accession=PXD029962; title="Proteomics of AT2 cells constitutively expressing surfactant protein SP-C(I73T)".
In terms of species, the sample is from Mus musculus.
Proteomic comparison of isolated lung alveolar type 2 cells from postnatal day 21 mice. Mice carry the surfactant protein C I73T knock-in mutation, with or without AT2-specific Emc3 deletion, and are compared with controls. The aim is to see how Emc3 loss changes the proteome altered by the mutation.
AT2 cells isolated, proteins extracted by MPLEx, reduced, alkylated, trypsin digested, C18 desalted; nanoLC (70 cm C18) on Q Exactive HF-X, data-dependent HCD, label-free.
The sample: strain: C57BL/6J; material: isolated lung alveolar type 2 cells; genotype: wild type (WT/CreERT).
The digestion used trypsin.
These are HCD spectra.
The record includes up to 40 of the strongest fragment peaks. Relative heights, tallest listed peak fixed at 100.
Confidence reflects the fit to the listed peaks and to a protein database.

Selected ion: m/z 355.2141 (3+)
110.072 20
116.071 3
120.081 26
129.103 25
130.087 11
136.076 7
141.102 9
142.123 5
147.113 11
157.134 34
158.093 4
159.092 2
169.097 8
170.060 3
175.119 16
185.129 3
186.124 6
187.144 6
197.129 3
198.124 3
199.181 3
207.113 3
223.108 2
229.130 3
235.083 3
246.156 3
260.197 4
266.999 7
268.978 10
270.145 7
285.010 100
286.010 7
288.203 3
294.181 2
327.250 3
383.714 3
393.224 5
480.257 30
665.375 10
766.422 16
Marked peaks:
120.08 → imm. F
157.13 → a2+
158.09 → y1-NH3+
175.12 → y1+
185.13 → b2+
229.13 → y2-NH3+
246.16 → y2+
383.71 → y6++
393.22 → y3+
480.26 → y4+
665.38 → y5+
766.42 → y6+
Hits:
1. AIITK(+57.02)SFAR	90%
Mass error: +1.8 ppm | Matched intensity: 35% | Backbone bonds with an ion: 7 of 8 | Protein: Aconitate hydratase, mitochondrial (Aco2, Q99KI0) | Order taken from the database: A1-I2